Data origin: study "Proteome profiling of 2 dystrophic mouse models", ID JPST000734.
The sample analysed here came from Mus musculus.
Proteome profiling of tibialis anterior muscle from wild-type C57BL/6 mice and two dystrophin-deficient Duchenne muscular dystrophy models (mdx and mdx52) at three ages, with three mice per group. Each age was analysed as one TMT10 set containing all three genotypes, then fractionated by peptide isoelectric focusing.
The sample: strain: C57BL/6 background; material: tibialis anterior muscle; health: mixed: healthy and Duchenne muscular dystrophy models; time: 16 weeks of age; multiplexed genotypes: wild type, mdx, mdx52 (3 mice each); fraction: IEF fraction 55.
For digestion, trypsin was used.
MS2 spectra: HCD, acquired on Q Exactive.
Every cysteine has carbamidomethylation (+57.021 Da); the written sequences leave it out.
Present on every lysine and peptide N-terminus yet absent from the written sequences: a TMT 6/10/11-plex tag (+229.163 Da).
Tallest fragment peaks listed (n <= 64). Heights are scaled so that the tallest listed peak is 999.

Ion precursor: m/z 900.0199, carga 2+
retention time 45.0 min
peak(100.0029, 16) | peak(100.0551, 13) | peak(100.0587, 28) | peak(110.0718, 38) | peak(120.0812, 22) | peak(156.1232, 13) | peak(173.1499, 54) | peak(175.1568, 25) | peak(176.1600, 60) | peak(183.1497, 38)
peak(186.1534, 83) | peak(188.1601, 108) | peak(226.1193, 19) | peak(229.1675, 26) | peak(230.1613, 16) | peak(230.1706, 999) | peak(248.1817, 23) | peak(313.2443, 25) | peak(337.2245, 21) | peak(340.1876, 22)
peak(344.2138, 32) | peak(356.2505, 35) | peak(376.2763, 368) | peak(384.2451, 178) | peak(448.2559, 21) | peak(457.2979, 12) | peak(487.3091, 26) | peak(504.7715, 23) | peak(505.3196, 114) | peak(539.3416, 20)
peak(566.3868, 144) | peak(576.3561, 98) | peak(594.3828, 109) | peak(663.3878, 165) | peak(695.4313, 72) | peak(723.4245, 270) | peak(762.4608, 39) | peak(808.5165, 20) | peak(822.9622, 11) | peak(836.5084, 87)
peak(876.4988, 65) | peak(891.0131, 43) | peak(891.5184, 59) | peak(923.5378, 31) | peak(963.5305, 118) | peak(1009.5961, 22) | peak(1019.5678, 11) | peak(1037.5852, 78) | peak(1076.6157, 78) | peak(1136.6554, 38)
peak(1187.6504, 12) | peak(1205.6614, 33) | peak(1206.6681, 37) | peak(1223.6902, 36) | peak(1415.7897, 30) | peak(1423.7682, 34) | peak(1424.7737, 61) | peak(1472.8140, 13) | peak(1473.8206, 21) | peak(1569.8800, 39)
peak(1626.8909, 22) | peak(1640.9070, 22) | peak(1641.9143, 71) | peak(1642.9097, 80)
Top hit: PGPIEISNVSAEK
Match probability: 0.99
Mods: only the fixed ones
Calculated mass: 1798.0242 Da
Bond coverage: 11 of 12
Precursor neutral mass: 1798.025 Da
Peptide ends: one end was not made by the enzyme
Fragment assignments: 230.17 = cleaved tag; 340.19 = internal PIE; 356.25 = a2; 376.28 = y1; 384.25 = b2; 487.31 = y2-H2O; 505.32 = y2; 566.39 = a4; 576.36 = y3; 594.38 = b4; 663.39 = y4; 695.43 = a5; 723.42 = b5; 762.46 = y5; 808.52 = a6; 836.51 = b6; 876.50 = y6; 891.01 = p-H2O++; 891.52 = p-H2O++ M+1; 923.54 = b7; 963.53 = y7; 1009.60 = a8; 1019.57 = b8-H2O; 1037.59 = b8; 1076.62 = y8; 1136.66 = b9; 1187.65 = y9-H2O; 1205.66 = y9; 1206.67 = b10-NH3; 1223.69 = b10; 1415.79 = y11; 1423.77 = b12; 1472.81 = y12; 1473.82 = y12 M+1